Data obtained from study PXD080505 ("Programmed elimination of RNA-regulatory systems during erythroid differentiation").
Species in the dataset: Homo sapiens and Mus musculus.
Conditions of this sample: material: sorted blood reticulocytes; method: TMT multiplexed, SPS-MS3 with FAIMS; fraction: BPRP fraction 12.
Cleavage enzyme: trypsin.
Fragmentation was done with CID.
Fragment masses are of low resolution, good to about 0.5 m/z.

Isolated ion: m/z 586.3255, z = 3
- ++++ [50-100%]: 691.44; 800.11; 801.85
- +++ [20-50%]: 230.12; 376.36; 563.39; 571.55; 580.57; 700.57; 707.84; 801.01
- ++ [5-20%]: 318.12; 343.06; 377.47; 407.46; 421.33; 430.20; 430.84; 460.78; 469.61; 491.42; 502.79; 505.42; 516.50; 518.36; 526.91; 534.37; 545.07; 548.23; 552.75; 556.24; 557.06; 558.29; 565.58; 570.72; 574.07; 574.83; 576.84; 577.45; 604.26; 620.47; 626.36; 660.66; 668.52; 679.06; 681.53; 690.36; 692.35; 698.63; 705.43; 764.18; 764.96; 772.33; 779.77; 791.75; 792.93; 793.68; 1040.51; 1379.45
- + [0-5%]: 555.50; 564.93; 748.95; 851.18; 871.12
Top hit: [+229.1629]-LGTGFNPNTLDK[+229.1629] with a sodium ion in place of a proton (+21.982 Da) (unlocalised)
Assignment confidence: probable
Could also be: nothing close
Precursor neutral mass: 1755.955 Da
Fragment ions: [(343.06, "b1"), (376.36, "y1"), (377.47, "y1+i"), (421.33, "y5^2"), (460.78, "y6-H2O^2"), (469.61, "y6^2"), (526.91, "y7^2"), (558.29, "b4"), (580.57, "precursor-H2O^3"), (626.36, "y3"), (691.44, "b11^2"), (705.43, "b5"), (707.84, "y11^2")]